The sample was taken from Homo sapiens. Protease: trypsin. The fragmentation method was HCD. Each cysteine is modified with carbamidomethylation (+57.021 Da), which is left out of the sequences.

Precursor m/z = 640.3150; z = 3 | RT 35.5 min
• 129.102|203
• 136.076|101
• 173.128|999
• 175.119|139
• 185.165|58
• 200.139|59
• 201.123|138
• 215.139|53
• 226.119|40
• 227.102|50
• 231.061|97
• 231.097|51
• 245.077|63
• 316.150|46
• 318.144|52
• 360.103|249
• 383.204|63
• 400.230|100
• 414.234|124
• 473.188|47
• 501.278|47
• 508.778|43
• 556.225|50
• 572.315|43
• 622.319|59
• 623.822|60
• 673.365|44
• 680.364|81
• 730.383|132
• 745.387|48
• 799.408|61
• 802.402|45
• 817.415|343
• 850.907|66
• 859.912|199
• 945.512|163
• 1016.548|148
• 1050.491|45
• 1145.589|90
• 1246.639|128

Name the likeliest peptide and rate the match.
SIDDEITEAKSGTATPQR
Probability: 99%

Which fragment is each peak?
173.13	a2+
817.42	y8+
360.10	int(DDE)
859.91	y16++
945.51	y9+
1016.55	y10+
175.12	y1+
201.12	b2+
730.38	y7+
1246.64	y12+
400.23	y3+
231.06	int(DD)
1145.59	y11+
680.36	y13++
850.91	y16-H2O++
245.08	int(DE)
383.20	y3-NH3+
799.41	y8-H2O+
623.82	y12++
200.14	int(AK)
215.14	int(IT)
231.10	int(TE)
473.19	int(IDDE)
501.28	y4+
316.15	b3+
802.40	y15++
673.37	y6+
572.32	y5+
508.78	y10++
226.12	int(PQ)

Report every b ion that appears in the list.
b2 and b3.

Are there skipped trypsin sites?
1 in total, after K10.